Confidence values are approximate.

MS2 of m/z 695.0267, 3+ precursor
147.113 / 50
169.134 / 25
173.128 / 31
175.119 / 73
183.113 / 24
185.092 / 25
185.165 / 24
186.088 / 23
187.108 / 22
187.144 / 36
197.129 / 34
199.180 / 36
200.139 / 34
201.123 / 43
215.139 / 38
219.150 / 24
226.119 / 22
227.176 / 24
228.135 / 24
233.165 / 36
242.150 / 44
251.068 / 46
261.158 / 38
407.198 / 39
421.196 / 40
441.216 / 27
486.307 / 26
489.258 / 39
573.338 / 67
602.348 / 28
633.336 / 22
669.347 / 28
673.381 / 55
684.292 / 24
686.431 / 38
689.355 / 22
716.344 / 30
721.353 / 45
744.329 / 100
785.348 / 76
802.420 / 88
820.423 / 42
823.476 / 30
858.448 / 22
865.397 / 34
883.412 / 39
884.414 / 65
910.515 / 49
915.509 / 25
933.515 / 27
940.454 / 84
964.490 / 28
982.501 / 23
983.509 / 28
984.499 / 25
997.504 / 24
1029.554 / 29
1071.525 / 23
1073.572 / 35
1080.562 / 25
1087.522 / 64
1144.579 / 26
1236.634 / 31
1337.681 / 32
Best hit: QTAANFLTYYSHISPTIR - 99%
PTMs: none; Calculated monoisotopic mass: 2082.0534 Da; Precursor mass error: +2.3 ppm; Intensity explained: 18%; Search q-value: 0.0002
Interpreted peaks:
147.113 / 50 = ?
169.134 / 25 = ?
173.128 / 31 = ?
175.119 / 73 = y1
183.113 / 24 = ?
185.092 / 25 = ?
185.165 / 24 = ?
186.088 / 23 = ?
187.108 / 22 = ?
187.144 / 36 = ?
197.129 / 34 = ?
199.180 / 36 = ?
200.139 / 34 = ?
201.123 / 43 = ?
215.139 / 38 = ?
219.150 / 24 = ?
226.119 / 22 = ?
227.176 / 24 = ?
228.135 / 24 = ?
233.165 / 36 = ?
242.150 / 44 = ?
251.068 / 46 = ?
261.158 / 38 = ?
407.198 / 39 = ?
421.196 / 40 = ?
441.216 / 27 = ?
486.307 / 26 = y4
489.258 / 39 = ?
573.338 / 67 = y5
602.348 / 28 = ?
633.336 / 22 = ?
669.347 / 28 = y11 2+
673.381 / 55 = ?
684.292 / 24 = ?
686.431 / 38 = y6
689.355 / 22 = precursor-NH3 3+
716.344 / 30 = ?
721.353 / 45 = ?
744.329 / 100 = ?
785.348 / 76 = ?
802.420 / 88 = ?
820.423 / 42 = ?
823.476 / 30 = y7
858.448 / 22 = ?
865.397 / 34 = ?
883.412 / 39 = ?
884.414 / 65 = ?
910.515 / 49 = y8
915.509 / 25 = ?
933.515 / 27 = ?
940.454 / 84 = ?
964.490 / 28 = ?
982.501 / 23 = ?
983.509 / 28 = ?
984.499 / 25 = ?
997.504 / 24 = ?
1029.554 / 29 = ?
1071.525 / 23 = ?
1073.572 / 35 = y9
1080.562 / 25 = ?
1087.522 / 64 = ?
1144.579 / 26 = ?
1236.634 / 31 = y10
1337.681 / 32 = y11

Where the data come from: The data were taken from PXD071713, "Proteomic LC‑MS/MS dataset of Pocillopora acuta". The sample under study is from Pocillopora acuta. Sample details: material: whole larvae (pool of 10); time: planula larva. Digestion was done with trypsin. MS/MS on Q Exactive HF, fragmentation by HCD.